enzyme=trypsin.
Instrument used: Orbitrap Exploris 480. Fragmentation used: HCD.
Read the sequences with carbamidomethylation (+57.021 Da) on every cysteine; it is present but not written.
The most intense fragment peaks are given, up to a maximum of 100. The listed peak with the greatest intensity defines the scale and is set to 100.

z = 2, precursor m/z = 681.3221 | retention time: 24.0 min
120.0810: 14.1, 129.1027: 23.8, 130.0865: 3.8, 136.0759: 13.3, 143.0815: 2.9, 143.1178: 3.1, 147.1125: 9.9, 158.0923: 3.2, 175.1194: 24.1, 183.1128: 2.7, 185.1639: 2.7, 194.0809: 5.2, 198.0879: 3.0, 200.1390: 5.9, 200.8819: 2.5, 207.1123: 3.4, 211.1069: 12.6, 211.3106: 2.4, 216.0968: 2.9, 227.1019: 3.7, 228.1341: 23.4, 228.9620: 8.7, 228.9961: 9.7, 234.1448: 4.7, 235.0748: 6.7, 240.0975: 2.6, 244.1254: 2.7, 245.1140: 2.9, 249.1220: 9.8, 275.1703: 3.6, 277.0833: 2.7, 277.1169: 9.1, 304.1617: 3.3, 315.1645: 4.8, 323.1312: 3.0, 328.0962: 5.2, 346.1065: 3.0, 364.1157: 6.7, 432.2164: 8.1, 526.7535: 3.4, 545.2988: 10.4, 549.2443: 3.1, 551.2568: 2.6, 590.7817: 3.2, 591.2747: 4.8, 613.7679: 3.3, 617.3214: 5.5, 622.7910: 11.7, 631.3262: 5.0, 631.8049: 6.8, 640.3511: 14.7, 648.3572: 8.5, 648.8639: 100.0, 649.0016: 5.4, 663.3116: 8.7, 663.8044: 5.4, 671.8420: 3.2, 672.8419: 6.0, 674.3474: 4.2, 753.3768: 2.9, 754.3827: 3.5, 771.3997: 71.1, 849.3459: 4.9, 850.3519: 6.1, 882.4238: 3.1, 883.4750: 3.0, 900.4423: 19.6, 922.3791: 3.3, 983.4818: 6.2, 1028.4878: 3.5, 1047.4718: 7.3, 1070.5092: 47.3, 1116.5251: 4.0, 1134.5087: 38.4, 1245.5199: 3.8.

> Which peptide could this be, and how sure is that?
VQSM(ox)EPEIQER - secure

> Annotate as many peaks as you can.
y6	771.40
y9-CH4SO	1070.51
y9	1134.51
y1	175.12
b2	228.13
y7	900.44
b2-NH3	211.11
y4	545.30
y3	432.22
y8	1047.47
int(SM(ox)E)	364.12
y8-CH4SO	983.48
a2	200.14
b3	315.16
y5	674.35
y2	304.16
y1-NH3	158.09
y7-H2O	882.42
int(SM(ox)E-H2O)	346.11

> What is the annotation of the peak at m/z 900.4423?
m/z: 900.4423 | Ion: y7 | Description: the last 7 residues (EPEIQER), charge 1+

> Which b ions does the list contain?
b2 and b3.